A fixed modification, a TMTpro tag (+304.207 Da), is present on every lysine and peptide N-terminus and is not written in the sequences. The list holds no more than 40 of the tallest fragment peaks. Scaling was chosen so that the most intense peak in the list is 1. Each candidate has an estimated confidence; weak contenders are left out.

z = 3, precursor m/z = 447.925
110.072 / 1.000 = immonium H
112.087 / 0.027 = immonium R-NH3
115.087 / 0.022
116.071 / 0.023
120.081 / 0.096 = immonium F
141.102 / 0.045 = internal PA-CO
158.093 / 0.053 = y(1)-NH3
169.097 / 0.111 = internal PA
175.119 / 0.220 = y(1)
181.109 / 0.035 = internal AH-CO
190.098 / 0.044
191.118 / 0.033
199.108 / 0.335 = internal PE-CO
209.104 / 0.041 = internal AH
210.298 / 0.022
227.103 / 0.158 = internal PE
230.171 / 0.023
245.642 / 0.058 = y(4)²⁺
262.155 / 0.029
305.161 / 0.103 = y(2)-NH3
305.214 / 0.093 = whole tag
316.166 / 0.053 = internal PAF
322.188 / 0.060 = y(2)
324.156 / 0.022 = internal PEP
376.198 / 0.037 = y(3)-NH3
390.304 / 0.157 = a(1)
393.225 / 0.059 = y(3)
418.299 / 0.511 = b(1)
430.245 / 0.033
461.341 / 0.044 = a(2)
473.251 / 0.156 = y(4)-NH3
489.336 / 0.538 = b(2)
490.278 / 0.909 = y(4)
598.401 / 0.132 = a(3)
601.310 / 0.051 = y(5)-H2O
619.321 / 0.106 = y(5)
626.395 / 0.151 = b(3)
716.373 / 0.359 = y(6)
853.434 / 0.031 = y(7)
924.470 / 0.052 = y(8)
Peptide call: IAHPEPAFR - almost certain, 99%
Molecular formula: C56[13C]7H97N15[15N]2O15 | Matched intensity: 96% | From protein: Mitochondrial intermediate peptidase (MIPEP, Q99797) | Position in protein: 127-135 | Protein's organism: Homo sapiens | Precursor neutral mass: 1340.753 Da | Order taken from the database: none

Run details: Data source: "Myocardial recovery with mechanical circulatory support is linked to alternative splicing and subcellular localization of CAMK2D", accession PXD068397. Sample source (organism): Homo sapiens. Digestion of the proteins employed trypsin. Data were collected on Q Exactive HF-X. Fragment m/z values are singly charged equivalents where a charge could be assigned, and as recorded otherwise.